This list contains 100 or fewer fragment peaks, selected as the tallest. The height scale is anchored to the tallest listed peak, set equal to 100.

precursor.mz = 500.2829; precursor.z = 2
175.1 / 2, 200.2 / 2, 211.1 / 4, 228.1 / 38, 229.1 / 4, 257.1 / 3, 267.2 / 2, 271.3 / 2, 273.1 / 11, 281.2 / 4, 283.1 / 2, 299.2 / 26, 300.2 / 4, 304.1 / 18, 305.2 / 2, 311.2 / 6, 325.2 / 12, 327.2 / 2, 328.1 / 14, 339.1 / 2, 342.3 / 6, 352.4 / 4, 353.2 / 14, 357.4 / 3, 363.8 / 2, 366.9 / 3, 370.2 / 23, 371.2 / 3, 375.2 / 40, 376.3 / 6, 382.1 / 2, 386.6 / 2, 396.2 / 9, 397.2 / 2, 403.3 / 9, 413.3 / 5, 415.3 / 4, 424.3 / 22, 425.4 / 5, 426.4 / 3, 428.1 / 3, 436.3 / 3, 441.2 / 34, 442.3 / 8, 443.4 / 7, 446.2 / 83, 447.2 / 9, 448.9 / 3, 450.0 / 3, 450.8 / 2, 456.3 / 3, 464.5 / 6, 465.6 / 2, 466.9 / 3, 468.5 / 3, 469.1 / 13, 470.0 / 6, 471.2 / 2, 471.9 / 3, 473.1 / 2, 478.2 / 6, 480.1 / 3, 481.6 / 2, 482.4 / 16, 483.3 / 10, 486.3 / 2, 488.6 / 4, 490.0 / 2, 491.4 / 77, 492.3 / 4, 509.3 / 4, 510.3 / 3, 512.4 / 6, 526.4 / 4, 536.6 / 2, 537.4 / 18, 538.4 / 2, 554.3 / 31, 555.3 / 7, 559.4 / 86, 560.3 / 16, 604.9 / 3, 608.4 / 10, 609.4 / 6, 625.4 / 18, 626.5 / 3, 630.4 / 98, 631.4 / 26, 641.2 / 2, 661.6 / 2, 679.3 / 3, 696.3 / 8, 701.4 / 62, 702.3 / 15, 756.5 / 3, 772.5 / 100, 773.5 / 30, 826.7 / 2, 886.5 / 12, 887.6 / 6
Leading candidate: no confident match
Measured neutral mass: 998.551 Da

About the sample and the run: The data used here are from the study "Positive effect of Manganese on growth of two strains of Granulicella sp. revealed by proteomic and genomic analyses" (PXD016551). The sample was sourced from Granulicella sp. Experimental condition: strain: WH15; genome: CP042596; material: cells (cytosolic protein extract); time: day 4 of growth; medium: PSYL5 medium. Digest: trypsin. The instrument in this experiment was LTQ Orbitrap Velos; ions were fragmented by CID. Low-resolution MS/MS; allow 0.5 m/z on fragment masses.